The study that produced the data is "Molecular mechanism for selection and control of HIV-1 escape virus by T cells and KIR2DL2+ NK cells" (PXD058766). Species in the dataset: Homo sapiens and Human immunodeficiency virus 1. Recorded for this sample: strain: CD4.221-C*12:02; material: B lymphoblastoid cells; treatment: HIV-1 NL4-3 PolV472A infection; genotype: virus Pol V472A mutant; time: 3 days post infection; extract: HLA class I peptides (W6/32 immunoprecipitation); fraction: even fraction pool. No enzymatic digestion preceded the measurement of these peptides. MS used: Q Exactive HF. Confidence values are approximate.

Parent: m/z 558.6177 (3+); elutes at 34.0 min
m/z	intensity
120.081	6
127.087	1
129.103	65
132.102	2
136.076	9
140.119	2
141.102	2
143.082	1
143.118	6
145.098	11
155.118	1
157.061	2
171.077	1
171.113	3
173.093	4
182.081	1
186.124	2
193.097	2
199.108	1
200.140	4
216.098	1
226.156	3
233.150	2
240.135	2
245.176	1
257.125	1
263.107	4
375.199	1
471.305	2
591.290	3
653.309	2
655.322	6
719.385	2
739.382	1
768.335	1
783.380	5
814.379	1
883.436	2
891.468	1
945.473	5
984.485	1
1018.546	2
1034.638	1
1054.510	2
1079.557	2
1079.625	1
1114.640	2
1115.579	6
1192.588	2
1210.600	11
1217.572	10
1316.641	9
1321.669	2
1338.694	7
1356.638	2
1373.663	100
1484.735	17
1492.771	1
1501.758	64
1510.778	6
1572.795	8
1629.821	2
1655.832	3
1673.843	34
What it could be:
#1 TAKGVYRDQPYGRY: confident
Molecular formula: C75H112N22O22; Monoisotopic mass: 1672.8322 Da; Mass error: -0.5 ppm; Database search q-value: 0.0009; Source protein: KH domain-containing, RNA-binding, signal transduction-associated protein 3 (KHDRBS3, O75525); Position in protein: 333-346; Taxon: Homo sapiens
Fragment ions:
1373.663	y11
1501.758	y12
1673.843	precursor
1484.735	y12-NH3
145.098	a2
1217.572	y9
136.076	Imm-Y
1316.641	y10
1572.795	y13
655.322	y5
783.380	y6
173.093	b2
200.140	int. AK
1356.638	y11-NH3
1054.510	y8
186.124	int. KG
182.081	y1
1492.771	b13
891.468	b8